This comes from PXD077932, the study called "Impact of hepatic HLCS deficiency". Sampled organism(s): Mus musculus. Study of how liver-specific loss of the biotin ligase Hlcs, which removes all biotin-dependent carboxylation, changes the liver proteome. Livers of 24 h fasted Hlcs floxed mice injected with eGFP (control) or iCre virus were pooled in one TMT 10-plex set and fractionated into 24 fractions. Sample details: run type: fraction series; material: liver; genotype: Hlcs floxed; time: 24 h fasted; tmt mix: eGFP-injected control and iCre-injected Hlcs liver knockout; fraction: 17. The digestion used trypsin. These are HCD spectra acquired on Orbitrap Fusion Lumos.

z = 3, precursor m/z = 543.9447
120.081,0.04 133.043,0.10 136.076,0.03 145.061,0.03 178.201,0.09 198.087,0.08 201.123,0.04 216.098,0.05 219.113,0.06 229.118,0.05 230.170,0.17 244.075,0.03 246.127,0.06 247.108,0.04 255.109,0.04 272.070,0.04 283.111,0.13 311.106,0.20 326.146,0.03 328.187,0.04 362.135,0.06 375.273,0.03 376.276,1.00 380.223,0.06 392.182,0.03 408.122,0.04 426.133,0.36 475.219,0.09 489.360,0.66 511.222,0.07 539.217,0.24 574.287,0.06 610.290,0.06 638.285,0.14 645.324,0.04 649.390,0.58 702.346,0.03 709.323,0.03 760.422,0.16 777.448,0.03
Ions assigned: 376.276: y1 +K[+229.1629]; 489.360: y2 +L; 649.390: y3 +C[+57.0215]; 777.448: y4 +Q; 311.106: b2 +M[+15.9949]Y; 426.133: b3 +D; 539.217: b4 +L; 638.285: b5 +V; 709.323: b6 +A; 760.422: y4-NH3; 247.108: b2-CH4SO; 362.135: b3-CH4SO; 408.122: b3-H2O; 475.219: b4-CH4SO; 574.287: b5-CH4SO; 645.324: b6-CH4SO; 702.346: b7-CH4SO; 283.111: a2; 511.222: a4; 610.290: a5; 145.061: GS internal; 198.087: SQ-H2O internal; 201.123: DL-CO internal; 216.098: SQ internal; 229.118: DL internal; 328.187: DLV internal; 392.182: YDL internal; 133.043: Imm-C(cam); 136.076: Imm-Y; 230.170: whole tag
Peptide: M[+15.9949]YDLVAGSQC[+57.0215]LK[+229.1629]
Confidence in the match: 0.99
Chemical formula: C67[13C]4H117N16[15N]O22S2; Calculated monoisotopic mass: 1628.8105 Da; Matched intensity: 91%; Bond coverage: 9 of 11; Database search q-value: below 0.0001; Protein match: Glycerol-3-phosphate dehydrogenase, mitochondrial (Gpd2, Q64521); Position in protein: 179-190; Organism: Mus musculus; Neutral mass: 1628.812 Da